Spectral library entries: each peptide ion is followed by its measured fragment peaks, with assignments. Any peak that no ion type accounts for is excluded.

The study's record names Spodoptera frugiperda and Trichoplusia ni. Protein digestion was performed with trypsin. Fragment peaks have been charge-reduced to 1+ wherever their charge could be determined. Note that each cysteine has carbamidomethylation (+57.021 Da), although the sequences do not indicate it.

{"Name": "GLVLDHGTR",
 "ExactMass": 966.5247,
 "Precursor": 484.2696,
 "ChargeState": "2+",
 "peaks": [[110.072, 9, "immonium H"], [112.087, 1, "immonium R-NH3"], [143.118, 60, "a(2)"], [158.092, 2, "y(1)-NH3"], [171.113, 39, "b(2)"], [175.119, 11, "y(1)"], [185.165, 14, "internal-LV-CO"], [195.088, 3, "internal-HG"], [213.160, 5, "internal-LV"], [225.099, 2, "internal-DH-CO"], [235.627, 17, "y(4)++"], [253.094, 6, "internal-DH"], [270.181, 20, "b(3)"], [276.166, 2, "y(2)"], [284.136, 2, "y(5)-H2O++"], [310.115, 2, "internal-DHG"], [316.161, 1, "y(3)-NH3"], [328.187, 2, "internal-VLD"], [333.188, 18, "y(3)"], [366.178, 3, "internal-LDH"], [452.238, 2, "y(4)-H2O"], [453.221, 6, "y(4)-NH3"], [470.247, 100, "y(4)"], [567.266, 2, "y(5)-H2O"], [568.247, 3, "y(5)-NH3"], [585.274, 53, "y(5)"], [680.348, 9, "y(6)-H2O"], [681.333, 2, "y(6)-NH3"], [698.358, 76, "y(6)"], [779.413, 3, "y(7)-H2O"], [780.402, 2, "y(7)-NH3"], [797.426, 42, "y(7)"], [967.531, 4, "parent"]]}
Conf.: confident

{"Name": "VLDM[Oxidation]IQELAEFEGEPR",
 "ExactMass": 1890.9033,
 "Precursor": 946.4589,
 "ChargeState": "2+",
 "peaks": [[120.081, 10, "immonium F"], [175.119, 17, "y(1)"], [185.165, 27, "a(2)"], [213.160, 14, "b(2)"], [242.150, 4, "internal-IQ"], [255.145, 17, "y(2)-NH3"], [258.109, 8, "internal-QE"], [263.069, 56, "internal-DM[Oxidation]"], [272.172, 100, "y(2)"], [277.118, 5, "internal-EF"], [328.186, 44, "b(3)"], [348.158, 5, "internal-AEF"], [371.192, 9, "internal-IQE"], [376.153, 39, "internal-LDM[Oxidation]"], [411.224, 5, "b(4)-CH4SO"], [458.236, 33, "y(4)"], [475.220, 30, "b(4)"], [489.239, 6, "internal-LDM[Oxidation]I"], [504.211, 6, "internal-DM[Oxidation]IQ"], [524.309, 6, "b(5)-CH4SO"], [587.281, 18, "y(5)"], [652.367, 6, "b(6)-CH4SO"], [734.347, 34, "y(6)"], [863.389, 32, "y(7)"], [934.425, 67, "y(8)"], [1047.511, 53, "y(9)"], [1158.541, 10, "y(10)-H2O"], [1176.553, 58, "y(10)"], [1286.599, 8, "y(11)-H2O"], [1287.589, 28, "y(11)-NH3"], [1304.611, 66, "y(11)"], [1417.694, 25, "y(12)"], [1500.737, 4, "y(13)-CH4SO"], [1615.767, 7, "y(14)-CH4SO"]]}
Conf.: confident

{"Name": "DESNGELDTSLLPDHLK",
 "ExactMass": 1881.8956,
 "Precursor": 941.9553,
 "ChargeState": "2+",
 "peaks": [[110.072, 10, "immonium H"], [129.102, 5, "y(1)-H2O"], [130.087, 4, "y(1)-NH3"], [147.113, 8, "y(1)"], [172.072, 5, "internal-NG"], [187.071, 5, "internal-GE"], [202.082, 8, "internal-SN"], [217.082, 22, "a(2)"], [245.077, 31, "b(2)"], [251.150, 11, "internal-HL"], [259.104, 7, "internal-SNG"], [260.197, 6, "y(2)"], [301.114, 7, "internal-NGE"], [314.098, 9, "b(3)-H2O"], [332.107, 6, "b(3)"], [350.146, 16, "internal-PDH"], [388.147, 5, "internal-ESNG"], [397.256, 28, "y(3)"], [428.142, 4, "b(4)-H2O"], [463.230, 19, "internal-LPDH"], [486.150, 6, "b(5)-NH3"], [503.175, 7, "b(5)"], [512.280, 6, "y(4)"], [591.328, 13, "y(5)-H2O"], [609.336, 100, "y(5)"], [615.190, 6, "b(6)-NH3"], [722.420, 21, "y(6)"], [835.504, 8, "y(7)"], [922.540, 15, "y(8)"], [1023.583, 24, "y(9)"], [1120.601, 6, "y(10)-H2O"], [1138.610, 30, "y(10)"], [1251.698, 29, "y(11)"], [1380.732, 5, "y(12)"], [1437.763, 10, "y(13)"]]}
Conf.: confident

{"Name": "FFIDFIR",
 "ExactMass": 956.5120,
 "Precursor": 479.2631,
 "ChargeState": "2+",
 "peaks": [[120.081, 100, "immonium F"], [158.092, 2, "y(1)-NH3"], [175.119, 13, "y(1)"], [229.118, 2, "internal-ID"], [233.165, 5, "internal-FI-CO"], [235.108, 1, "internal-DF-CO"], [261.160, 2, "internal-FI"], [263.103, 2, "internal-DF"], [267.149, 31, "a(2)"], [271.176, 4, "y(2)-NH3"], [288.203, 1, "y(2)"], [295.144, 6, "b(2)"], [376.187, 6, "internal-FID"], [418.245, 2, "y(3)-NH3"], [435.272, 22, "y(3)"], [533.271, 2, "y(4)-NH3"], [550.298, 17, "y(4)"], [646.357, 1, "y(5)-NH3"], [663.382, 32, "y(5)"], [810.450, 11, "y(6)"]]}
Conf.: confident

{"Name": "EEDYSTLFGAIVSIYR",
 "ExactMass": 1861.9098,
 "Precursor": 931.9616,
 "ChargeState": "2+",
 "peaks": [[120.081, 16, "immonium F"], [136.076, 58, "immonium Y"], [158.092, 4, "y(1)-NH3"], [175.119, 26, "y(1)"], [197.129, 3, "internal-TL-H2O"], [215.138, 3, "internal-TL"], [223.109, 2, "internal-YS-CO"], [231.098, 9, "a(2)"], [233.092, 3, "internal-YS-H2O"], [241.082, 21, "b(2)-H2O"], [242.150, 3, "internal-GAI"], [245.076, 3, "internal-ED"], [251.102, 14, "internal-YS"], [259.090, 12, "b(2)"], [279.098, 6, "internal-DY"], [321.155, 8, "y(2)-NH3"], [338.182, 9, "y(2)"], [341.218, 51, "internal-GAIV"], [356.108, 28, "b(3)-H2O"], [374.120, 14, "b(3)"], [389.221, 2, "internal-LFGA"], [519.171, 11, "b(4)-H2O"], [538.298, 18, "y(4)"], [637.370, 17, "y(5)"], [750.451, 16, "y(6)"], [821.487, 8, "y(7)"], [878.510, 72, "y(8)"], [1025.577, 100, "y(9)"], [1138.664, 42, "y(10)"], [1239.709, 28, "y(11)"], [1326.731, 17, "y(12)"], [1489.812, 5, "y(13)"], [1604.841, 4, "y(14)"]]}
Conf.: confident

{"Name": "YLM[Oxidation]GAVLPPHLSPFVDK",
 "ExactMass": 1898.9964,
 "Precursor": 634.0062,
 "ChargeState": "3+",
 "peaks": [[110.072, 14, "immonium H"], [120.081, 13, "immonium F"], [129.102, 15, "y(1)-H2O"], [130.086, 10, "y(1)-NH3"], [136.076, 83, "immonium Y"], [147.113, 19, "y(1)"], [171.113, 3, "internal-AV"], [205.064, 20, "internal-M[Oxidation]G"], [223.156, 4, "internal-HL-CO"], [228.134, 20, "internal-GAV"], [235.120, 5, "internal-PH"], [249.160, 51, "a(2)"], [251.150, 5, "internal-HL"], [262.140, 18, "y(2)"], [276.101, 23, "internal-M[Oxidation]GA"], [277.154, 14, "b(2)"], [344.199, 3, "internal-PFV"], [360.192, 5, "b(3)-CH4SO"], [361.208, 6, "y(3)"], [375.169, 12, "internal-M[Oxidation]GAV"], [424.191, 5, "b(3)"], [445.257, 6, "internal-LPPH"], [488.252, 6, "b(5)-CH4SO"], [532.288, 12, "internal-PPHLS"], [605.330, 16, "y(5)"], [692.361, 17, "y(6)"], [700.402, 4, "b(7)-CH4SO"], [805.445, 12, "y(7)"], [942.505, 34, "y(8)"], [1021.547, 3, "y(9)-H2O"], [1039.559, 32, "y(9)"], [1118.602, 6, "y(10)-H2O"], [1136.610, 100, "y(10)"], [1559.857, 6, "y(15)-CH4SO"]]}
Conf.: confident